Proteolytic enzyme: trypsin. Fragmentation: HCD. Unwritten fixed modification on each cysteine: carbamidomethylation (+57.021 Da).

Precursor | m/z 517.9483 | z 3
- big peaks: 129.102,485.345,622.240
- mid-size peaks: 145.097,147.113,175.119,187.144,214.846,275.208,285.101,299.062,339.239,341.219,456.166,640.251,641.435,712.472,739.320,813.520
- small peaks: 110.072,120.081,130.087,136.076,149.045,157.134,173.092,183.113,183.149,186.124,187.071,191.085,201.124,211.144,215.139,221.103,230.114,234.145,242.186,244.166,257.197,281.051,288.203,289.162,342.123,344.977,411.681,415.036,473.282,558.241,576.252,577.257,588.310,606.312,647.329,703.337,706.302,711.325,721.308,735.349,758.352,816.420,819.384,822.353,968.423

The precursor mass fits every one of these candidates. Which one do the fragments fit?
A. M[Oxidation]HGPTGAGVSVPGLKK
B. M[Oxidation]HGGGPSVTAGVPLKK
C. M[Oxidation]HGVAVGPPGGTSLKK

Answer: B
Matched b and y fragment ions: 5 for A, 12 for B and 5 for C.

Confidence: almost certain
Peak assignments: 485.345 y4; 129.102 y1-H2O; 622.240 b7-H2O; 339.239 int. PLK; 641.435 y6; 640.251 b7; 712.472 y7; 813.520 y8; 456.166 b5; 275.208 y2; 285.101 b2; 145.097 int. TA-CO; 147.113 y1; 739.320 b8; 183.149 int. PL-CO; 211.144 int. PL; 221.103 b2-CH4SO; 721.308 b8-H2O; 173.092 int. TA; 110.072 imm. H; 130.087 y1-NH3; 230.114 int. TAG; 257.197 y2-H2O; 411.681 b9-H2O++; 183.113 int. VT-H2O; 201.124 int. VT; 242.186 int. LK; 576.252 b7-CH4SO; 342.123 b3; 822.353 b9-H2O; 968.423 b11; 711.325 a8